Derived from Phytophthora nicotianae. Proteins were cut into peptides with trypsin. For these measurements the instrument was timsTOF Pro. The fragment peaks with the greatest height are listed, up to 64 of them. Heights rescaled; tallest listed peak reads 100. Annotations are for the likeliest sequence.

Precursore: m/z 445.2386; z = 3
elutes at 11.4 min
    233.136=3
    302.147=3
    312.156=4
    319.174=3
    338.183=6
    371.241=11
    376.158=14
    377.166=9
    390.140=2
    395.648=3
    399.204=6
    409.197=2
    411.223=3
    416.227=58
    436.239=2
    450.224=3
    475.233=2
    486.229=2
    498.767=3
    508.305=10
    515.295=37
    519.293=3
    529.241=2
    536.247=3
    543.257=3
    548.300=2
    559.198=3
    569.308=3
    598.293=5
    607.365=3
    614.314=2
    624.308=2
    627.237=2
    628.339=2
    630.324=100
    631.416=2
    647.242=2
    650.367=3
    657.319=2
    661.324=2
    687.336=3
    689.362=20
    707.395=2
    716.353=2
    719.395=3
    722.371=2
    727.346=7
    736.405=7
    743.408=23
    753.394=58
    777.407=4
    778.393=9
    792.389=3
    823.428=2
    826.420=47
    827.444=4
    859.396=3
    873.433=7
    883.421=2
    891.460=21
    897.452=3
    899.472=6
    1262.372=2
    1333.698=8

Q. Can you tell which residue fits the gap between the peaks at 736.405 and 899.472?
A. The match is tyrosine (Y): gap 163.067, residue mass 163.063.

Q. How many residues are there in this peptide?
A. Number of residues: 11.

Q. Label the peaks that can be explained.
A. y3+ = 371.241; y4+ = 508.305; y5+ = 607.365; y6+ = 736.405; y7+ = 899.472; y8++ = 498.767; b3+ = 338.183; b5+ = 598.293; b6+ = 727.346; b7+ = 826.420; y6-NH3+ = 719.395; b2-H2O+ = 233.136; prec+ = 1333.698

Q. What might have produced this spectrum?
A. HLSPYEVHPVR (confident)

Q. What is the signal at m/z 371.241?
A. Assignment for m/z 371.241: y3+, i.e. the last 3 residues (PVR), charge 1+.